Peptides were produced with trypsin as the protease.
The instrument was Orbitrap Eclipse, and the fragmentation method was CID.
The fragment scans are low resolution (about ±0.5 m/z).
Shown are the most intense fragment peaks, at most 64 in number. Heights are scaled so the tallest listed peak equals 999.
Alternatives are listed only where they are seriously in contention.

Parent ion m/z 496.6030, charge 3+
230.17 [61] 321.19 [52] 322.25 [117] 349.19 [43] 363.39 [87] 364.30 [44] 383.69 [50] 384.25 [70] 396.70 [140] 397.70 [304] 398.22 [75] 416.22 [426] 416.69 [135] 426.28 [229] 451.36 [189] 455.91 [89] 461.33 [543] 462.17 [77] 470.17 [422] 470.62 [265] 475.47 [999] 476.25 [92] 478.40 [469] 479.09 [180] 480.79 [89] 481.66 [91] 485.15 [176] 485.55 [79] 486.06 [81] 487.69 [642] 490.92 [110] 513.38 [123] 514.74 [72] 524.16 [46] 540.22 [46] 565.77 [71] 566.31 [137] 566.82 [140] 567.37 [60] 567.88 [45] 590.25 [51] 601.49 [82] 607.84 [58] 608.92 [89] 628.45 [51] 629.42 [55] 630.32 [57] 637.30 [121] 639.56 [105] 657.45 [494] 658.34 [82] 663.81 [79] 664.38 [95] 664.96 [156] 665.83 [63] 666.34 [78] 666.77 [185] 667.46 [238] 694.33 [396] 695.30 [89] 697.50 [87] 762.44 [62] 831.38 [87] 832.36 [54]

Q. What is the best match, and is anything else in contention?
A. (+304.21)-GVPVHGIDM(+15.99)SR
Est. probability: 99%

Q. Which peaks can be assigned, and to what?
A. 397.70 = b5^2+; 416.22 = y7^2+; 426.28 = b6^2+; 461.33 = b2; 462.17 = b2 isotope; 490.92 = precursor-H2O^3+; 524.16 = y4; 637.30 = y5; 657.45 = b4 or b10^2+; 694.33 = y6; 695.30 = y6 isotope; 831.38 = y7; 832.36 = y7 isotope

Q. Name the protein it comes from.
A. Methyltransferase SCO0408 (KY5_0275, A0A291Q193), residues 63 to 73.

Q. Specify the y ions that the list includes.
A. y4, y5, y6 and y7.

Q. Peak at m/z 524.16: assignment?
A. Identity of m/z 524.16: y4 - the last 4 residues (DMSR), charge 1+.

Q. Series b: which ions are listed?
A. b2, b5 and b6.